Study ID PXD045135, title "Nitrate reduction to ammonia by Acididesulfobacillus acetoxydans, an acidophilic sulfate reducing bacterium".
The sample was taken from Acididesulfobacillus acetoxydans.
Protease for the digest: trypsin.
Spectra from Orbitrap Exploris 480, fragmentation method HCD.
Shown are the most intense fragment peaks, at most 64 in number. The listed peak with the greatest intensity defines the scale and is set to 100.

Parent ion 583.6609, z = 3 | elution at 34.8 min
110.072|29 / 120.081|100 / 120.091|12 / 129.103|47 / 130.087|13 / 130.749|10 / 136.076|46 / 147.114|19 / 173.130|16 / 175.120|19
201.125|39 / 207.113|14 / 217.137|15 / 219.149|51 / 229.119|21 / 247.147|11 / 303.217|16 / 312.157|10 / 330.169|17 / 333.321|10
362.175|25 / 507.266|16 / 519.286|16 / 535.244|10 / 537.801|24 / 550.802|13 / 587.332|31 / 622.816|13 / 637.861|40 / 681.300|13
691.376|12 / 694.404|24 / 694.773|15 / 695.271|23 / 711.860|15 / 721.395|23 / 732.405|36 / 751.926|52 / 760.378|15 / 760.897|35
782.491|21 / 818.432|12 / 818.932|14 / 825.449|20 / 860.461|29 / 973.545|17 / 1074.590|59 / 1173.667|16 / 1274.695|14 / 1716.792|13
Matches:
1) VFDLTVTLQNVTDRK [confident]
PTMs: none
Chemical formula: C77H129N21O25
Error: +8.0 ppm
From protein: Uncharacterized protein (DEACI_2526, A0A8S0XC10)
Species: Acididesulfobacillus acetoxydans
Neutral mass: 1747.961 Da
Fragment ions:
* 120.08 = immonium F
* 1074.59 = y9
* 751.93 = y13++
* 219.15 = a2
* 129.10 = y1-H2O
* 637.86 = y11++
* 201.13 = int TV
* 732.41 = y6
* 587.33 = y10++
* 860.46 = y7
* 362.18 = b3
* 694.40 = y12++
* 537.80 = y9++
* 229.12 = int DL
* 825.45 = y14++
* 147.11 = y1
* 330.17 = int DLT
* 973.55 = y8
* 303.22 = y2
* 519.29 = y4
* 173.13 = int TV-CO
* 1173.67 = y10
* 1274.70 = y11
* 130.09 = y1-NH3
* 247.15 = b2
* 312.16 = int DLT-H2O